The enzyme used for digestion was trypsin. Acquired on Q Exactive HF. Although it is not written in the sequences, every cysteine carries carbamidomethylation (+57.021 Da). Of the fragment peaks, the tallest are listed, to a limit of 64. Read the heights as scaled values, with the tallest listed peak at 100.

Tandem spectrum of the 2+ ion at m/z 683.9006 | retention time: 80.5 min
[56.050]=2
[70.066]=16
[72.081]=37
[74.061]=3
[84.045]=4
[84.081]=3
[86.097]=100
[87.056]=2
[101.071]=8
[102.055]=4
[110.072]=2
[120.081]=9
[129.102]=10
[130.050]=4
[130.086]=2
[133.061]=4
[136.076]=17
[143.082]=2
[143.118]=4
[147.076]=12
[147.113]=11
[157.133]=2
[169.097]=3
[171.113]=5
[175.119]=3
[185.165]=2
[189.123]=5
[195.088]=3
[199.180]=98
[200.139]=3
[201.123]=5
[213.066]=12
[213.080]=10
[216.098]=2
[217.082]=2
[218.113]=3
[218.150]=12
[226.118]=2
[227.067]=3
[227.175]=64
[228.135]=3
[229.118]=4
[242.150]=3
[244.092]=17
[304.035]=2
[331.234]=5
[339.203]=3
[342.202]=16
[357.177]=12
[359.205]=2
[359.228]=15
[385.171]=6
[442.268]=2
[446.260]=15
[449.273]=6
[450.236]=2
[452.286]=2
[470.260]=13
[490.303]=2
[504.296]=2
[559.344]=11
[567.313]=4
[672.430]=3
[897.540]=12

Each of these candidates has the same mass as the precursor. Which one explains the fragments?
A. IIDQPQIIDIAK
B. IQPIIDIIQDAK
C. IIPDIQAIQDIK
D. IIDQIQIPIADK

IIDQPQIIDIAK, choice A. Matches among the b and y ions: 12 for A, 5 for B, 2 for C and 7 for D.

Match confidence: 0.99
Ion assignments:
147.113	y1
218.150	y2
331.234	y3
446.260	y4
559.344	y5
672.430	y6
897.540	y8
449.273	y8^2
227.175	b2
342.202	b3
470.260	b4
567.313	b5
129.102	y1-18
130.086	y1-17
200.139	y2-18
201.123	y2-17
504.296	y9-18^2
199.180	a2
442.268	a4
216.098	internal-DQ-28
226.118	internal-QP
229.118	internal-ID
242.150	internal-QI
244.092	internal-DQ
339.203	internal-PQI
357.177	internal-IDQ
452.286	internal-PQII
70.066	imm. P
84.045	imm. Q-17
84.081	imm. K-17
86.097	imm. L/I
101.071	imm. Q